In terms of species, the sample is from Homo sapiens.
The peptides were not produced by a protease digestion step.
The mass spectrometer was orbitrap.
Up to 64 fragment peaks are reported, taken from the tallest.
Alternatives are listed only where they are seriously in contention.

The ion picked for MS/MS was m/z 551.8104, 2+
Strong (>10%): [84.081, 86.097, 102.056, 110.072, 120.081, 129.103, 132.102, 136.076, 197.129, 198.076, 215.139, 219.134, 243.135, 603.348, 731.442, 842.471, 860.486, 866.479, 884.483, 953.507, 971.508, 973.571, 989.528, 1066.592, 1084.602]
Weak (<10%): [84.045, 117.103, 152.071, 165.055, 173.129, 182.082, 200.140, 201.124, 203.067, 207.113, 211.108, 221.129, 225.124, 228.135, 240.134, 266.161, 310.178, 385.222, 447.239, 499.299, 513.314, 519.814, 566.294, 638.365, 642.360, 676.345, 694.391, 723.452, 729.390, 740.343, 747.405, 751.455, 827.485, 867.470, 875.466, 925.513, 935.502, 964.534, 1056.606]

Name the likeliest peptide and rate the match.
ELEKRIDSL (very strong)

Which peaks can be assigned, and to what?
m/z 132.102: y1
m/z 219.134: y2
m/z 603.348: y5
m/z 731.442: y6
m/z 860.486: y7
m/z 973.571: y8
m/z 243.135: b2
m/z 884.483: b7
m/z 971.508: b8
m/z 201.124: y2-18
m/z 842.471: y7-18
m/z 225.124: b2-18
m/z 638.365: b5-18
m/z 866.479: b7-18
m/z 953.507: b8-18
m/z 102.056: a1
m/z 215.139: a2
m/z 203.067: internal DS
m/z 385.222: internal RID
m/z 513.314: internal KRID
m/z 84.045: Imm-E-18
m/z 84.081: Imm-K-17
m/z 86.097: Imm-L/I

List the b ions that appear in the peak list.
b2, b7 and b8.

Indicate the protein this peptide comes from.
Neurofilament light polypeptide (NEFL, P07196), residues 208 to 216.